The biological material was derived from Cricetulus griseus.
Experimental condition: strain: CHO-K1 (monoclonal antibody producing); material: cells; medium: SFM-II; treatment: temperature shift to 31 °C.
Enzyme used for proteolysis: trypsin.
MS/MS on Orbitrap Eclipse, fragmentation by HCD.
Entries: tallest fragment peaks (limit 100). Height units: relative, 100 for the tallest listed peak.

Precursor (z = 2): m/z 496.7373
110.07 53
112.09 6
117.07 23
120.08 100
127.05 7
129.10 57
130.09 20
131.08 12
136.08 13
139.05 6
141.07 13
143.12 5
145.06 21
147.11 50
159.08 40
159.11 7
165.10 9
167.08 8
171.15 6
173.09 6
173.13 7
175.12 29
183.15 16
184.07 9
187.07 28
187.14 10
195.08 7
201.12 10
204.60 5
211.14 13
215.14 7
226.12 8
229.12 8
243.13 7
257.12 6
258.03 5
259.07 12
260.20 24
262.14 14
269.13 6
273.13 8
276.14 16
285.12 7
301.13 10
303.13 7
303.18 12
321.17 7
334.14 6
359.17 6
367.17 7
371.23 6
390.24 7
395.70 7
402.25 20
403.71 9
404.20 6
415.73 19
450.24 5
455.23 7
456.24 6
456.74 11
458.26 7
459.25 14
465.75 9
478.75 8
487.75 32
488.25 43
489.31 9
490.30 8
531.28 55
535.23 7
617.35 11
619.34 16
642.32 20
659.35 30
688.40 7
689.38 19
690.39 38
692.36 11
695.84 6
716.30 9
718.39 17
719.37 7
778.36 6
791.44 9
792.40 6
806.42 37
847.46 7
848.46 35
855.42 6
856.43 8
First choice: GEFQEVQR
Posterior probability: 90%
Runners-up: n/a
Molecular formula: C42H65N13O15; Monoisotopic mass: 991.4723 Da; Error: -12.3 ppm; Backbone bonds with an ion: 6 of 7; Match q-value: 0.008; Precursor neutral mass: 991.460 Da
Peak assignments: 112.09 [immonium R-NH3], 120.08 [immonium F], 159.08 [a2], 175.12 [y1], 187.07 [b2], 303.18 [y2], 321.17 [y5-H2O++], 334.14 [b3], 402.25 [y3], 403.71 [y6++], 531.28 [y4], 642.32 [y5-NH3], 659.35 [y5], 806.42 [y6]